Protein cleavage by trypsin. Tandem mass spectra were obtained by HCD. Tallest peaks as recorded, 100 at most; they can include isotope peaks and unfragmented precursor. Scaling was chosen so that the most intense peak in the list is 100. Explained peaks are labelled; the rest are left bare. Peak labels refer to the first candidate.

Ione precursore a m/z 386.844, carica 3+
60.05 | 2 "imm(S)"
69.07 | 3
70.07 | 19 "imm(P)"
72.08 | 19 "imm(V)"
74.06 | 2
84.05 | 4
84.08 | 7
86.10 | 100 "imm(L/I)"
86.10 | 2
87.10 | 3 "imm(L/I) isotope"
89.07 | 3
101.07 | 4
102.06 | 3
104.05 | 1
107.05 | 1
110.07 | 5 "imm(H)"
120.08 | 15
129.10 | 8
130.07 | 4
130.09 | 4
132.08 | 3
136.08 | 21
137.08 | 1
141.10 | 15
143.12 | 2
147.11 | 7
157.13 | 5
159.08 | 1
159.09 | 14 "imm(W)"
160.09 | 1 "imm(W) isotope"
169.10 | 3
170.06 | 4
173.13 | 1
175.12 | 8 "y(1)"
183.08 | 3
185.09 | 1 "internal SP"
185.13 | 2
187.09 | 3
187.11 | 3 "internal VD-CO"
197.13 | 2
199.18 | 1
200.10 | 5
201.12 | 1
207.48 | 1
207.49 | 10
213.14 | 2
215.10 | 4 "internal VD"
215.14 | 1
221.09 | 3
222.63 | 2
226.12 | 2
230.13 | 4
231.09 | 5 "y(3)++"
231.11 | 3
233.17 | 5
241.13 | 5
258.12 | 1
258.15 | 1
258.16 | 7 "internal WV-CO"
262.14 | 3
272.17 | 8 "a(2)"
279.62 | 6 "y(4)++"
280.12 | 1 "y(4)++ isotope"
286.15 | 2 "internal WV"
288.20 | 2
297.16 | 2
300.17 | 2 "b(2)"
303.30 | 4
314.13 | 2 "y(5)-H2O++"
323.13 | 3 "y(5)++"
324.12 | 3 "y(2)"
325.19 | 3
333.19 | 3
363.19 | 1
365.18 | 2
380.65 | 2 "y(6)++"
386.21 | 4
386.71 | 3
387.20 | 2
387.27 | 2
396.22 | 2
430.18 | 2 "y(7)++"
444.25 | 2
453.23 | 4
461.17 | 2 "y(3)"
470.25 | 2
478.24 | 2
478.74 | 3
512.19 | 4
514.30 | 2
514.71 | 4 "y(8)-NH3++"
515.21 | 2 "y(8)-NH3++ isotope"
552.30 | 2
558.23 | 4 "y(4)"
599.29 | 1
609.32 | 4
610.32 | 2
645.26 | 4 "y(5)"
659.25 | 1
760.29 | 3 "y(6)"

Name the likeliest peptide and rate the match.
1. IWVDSPHC[Methylthio]R [0.99]